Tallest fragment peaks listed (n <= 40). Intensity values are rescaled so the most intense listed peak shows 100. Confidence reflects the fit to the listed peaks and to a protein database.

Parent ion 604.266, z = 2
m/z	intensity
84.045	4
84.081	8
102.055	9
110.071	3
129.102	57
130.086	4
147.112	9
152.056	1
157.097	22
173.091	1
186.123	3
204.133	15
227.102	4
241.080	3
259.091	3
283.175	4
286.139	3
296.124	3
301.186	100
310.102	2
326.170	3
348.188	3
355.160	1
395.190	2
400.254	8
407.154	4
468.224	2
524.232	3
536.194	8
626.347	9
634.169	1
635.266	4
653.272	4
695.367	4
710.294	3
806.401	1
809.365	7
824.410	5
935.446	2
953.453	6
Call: GVEES[+79.9663]PEVPGK (99%)
Explained intensity: 87%
Cleavages seen: 7 of 10
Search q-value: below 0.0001
Order not shown by the fragments: G1-V2, E4-S5, P6-E7
What each peak is: 84.045 -> Imm-E-H2O, 84.081 -> Imm-K-NH3, 102.055 -> Imm-E, 129.102 -> a2, 130.086 -> y1-NH3, 147.112 -> y1, 157.097 -> b2, 186.123 -> y2-H2O, 204.133 -> y2, 227.102 -> internal PE, 241.080 -> internal EE-H2O, 259.091 -> internal EE, 283.175 -> y3-H2O, 286.139 -> b3, 301.186 -> y3, 326.170 -> internal PEV, 348.188 -> y7-H3PO4 2+, 400.254 -> y4, 626.347 -> y6, 695.367 -> y7-H3PO4, 710.294 -> b7-H3PO4, 809.365 -> b8-H3PO4, 824.410 -> y8-H3PO4, 953.453 -> y9-H3PO4

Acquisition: Species listed for the study: Macaca mulatta and Rattus norvegicus. Conditions of this sample: material: dorsolateral prefrontal cortex; time: 19.5 years of age; age group: aged, low tau phosphorylation; extract: heat-stable fraction, TiO2 phosphopeptide enrichment. The digesting enzyme was trypsin. Data acquired on Q Exactive.